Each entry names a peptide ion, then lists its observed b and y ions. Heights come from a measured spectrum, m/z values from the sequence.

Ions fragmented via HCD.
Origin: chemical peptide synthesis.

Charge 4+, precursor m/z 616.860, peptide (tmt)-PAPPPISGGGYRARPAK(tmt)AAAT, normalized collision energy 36
398.260 = 1000 "b2"
689.727 = 630 "y19+++"
690.385 = 390 "b12++"
657.376 = 350 "y18+++"
831.966 = 230 "y15++"
937.034 = 200 "y17++"
495.313 = 150 "b3"
1034.087 = 130 "y19++"
985.560 = 120 "y18++"
625.025 = 110 "y17+++"
713.406 = 100 "y20+++"
858.525 = 100 "y7"
536.305 = 80 "b14+++"
788.449 = 80 "y14++"
888.508 = 80 "y16++"
554.979 = 70 "y15+++"
592.335 = 60 "b16+++"
120.066 = 50 "y1"
543.335 = 40 "y9++"
759.939 = 40 "y13++"
889.534 = 40 "b7"
191.103 = 30 "y2"
327.223 = 20 "b1"

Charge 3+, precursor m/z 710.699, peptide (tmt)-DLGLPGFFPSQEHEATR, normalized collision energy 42
628.387 = 1000 "b4"
515.303 = 800 "b3"
782.461 = 450 "b6"
1054.491 = 320 "y9"
613.305 = 240 "y5"
345.197 = 220 "b1"
347.204 = 150 "y3"
957.438 = 150 "y8"
458.281 = 140 "b2"
175.119 = 130 "y1"
476.246 = 130 "y4"
742.348 = 100 "y6"
929.529 = 100 "b7"
527.749 = 70 "y9++"
479.223 = 60 "y8++"
870.406 = 60 "y7"
307.156 = 50 "y5++"
725.440 = 50 "b5"
276.167 = 40 "y2"
1201.560 = 30 "y10"
1076.598 = 20 "b8"
371.678 = 10 "y6++"

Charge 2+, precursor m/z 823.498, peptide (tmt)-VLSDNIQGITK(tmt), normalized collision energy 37
329.239 = 1000 "b1"
644.382 = 910 "b4"
758.425 = 820 "b5"
477.323 = 730 "y2"
647.429 = 670 "y4"
376.276 = 650 "y1"
442.323 = 520 "b2"
775.488 = 490 "y5"
871.509 = 380 "b6"
1056.589 = 370 "b8"
1002.615 = 360 "y7"
1317.758 = 330 "y10"
999.567 = 290 "b7"
1204.673 = 260 "y9"
1169.673 = 210 "b9"
888.572 = 200 "y6"
529.355 = 190 "b3"
590.407 = 170 "y3"
1117.641 = 120 "y8"
1270.720 = 80 "b10"

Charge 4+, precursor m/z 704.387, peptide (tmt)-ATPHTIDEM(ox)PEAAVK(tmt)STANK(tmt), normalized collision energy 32
787.469 = 1000 "y11++"
621.305 = 340 "b9++"
547.788 = 300 "b8++"
483.266 = 270 "b7++"
369.211 = 240 "b5++"
674.422 = 120 "y9++"
318.687 = 110 "b4++"
983.022 = 110 "y14++"
638.903 = 90 "y8++"
525.315 = 80 "y11+++"
603.385 = 70 "y7++"
636.367 = 70 "b4"
925.508 = 70 "y13++"
860.987 = 60 "y12++"
402.255 = 50 "b2"
425.753 = 50 "b6++"
553.850 = 50 "y6++"
738.943 = 50 "y10++"
561.356 = 40 "y3"
490.319 = 30 "y2"
749.435 = 30 "y5"
965.525 = 30 "b7"
1039.564 = 30 "y15++"
376.276 = 20 "y1"
574.327 = 20 "y12+++"
689.371 = 20 "b15+++"
734.353 = 20 "b11++"
737.414 = 20 "b5"
769.872 = 20 "b12++"
805.390 = 20 "b13++"
850.498 = 20 "b6"
1094.568 = 20 "b8"
1241.603 = 20 "b9"
662.403 = 10 "y4"